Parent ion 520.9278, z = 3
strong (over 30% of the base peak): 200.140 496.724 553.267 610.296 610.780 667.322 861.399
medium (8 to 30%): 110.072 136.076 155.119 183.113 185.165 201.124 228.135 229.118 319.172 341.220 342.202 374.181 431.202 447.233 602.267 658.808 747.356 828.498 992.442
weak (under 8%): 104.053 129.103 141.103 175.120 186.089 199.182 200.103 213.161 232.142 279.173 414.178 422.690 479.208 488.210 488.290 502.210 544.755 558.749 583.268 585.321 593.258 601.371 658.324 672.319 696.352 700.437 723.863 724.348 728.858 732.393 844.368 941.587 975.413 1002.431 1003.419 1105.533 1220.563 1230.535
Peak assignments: imm M at 104.053; imm H at 110.072; imm Y at 136.076; y1 at 175.120; a2 at 200.140; internal ID-CO at 201.124; b2 at 228.135; internal ID at 229.118; y2 at 232.142; y3 at 319.172; b3 at 341.220; internal LID at 342.202; y6^2+ at 374.181; y7-NH3^2+ at 422.690; y7^2+ at 431.202; y4 at 447.233; y8-NH3^2+ at 488.210; y8^2+ at 496.724; y9-NH3^2+ at 544.755; y9^2+ at 553.267; y10-NH3^2+ at 602.267; y5 at 610.296; y10^2+ at 610.780; y11-NH3^2+ at 658.808; y11^2+ at 667.322; y12^2+ at 723.863; y6 at 747.356; y7-NH3 at 844.368; y7 at 861.399; y8-NH3 at 975.413; y8 at 992.442; y9 at 1105.533; y10 at 1220.563
Peptide call: NLIDIMNHYQSGR - 0.99
PTMs: none
Molecular formula: C66H105N21O21S
Calculated mass: 1559.7515 Da
Error: +6.5 ppm
Explained intensity: 77%
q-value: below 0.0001
Source protein: Beta sliding clamp (dnaN, Q72G58)
Protein's organism: Nitratidesulfovibrio vulgaris
Observed mass: 1559.762 Da
Order not fixed by the main ion series: none
Likely co-fragmented peptide: VLGAVIAELR [z=2] - b2 at 213.161; y5 at 601.371; y6 at 700.437; y8 at 828.498; y9 at 941.587

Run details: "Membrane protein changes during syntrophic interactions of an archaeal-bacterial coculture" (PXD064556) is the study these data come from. Species in the dataset: Nitratidesulfovibrio vulgaris str. Hildenborough and Methanococcus maripaludis S2. Sample conditions: material: whole cells; medium: CCMA medium, anaerobic, 37 °C; time: stationary phase. The proteins had been digested by trypsin. Note that the data were acquired on Orbitrap Exploris 480 with HCD fragmentation.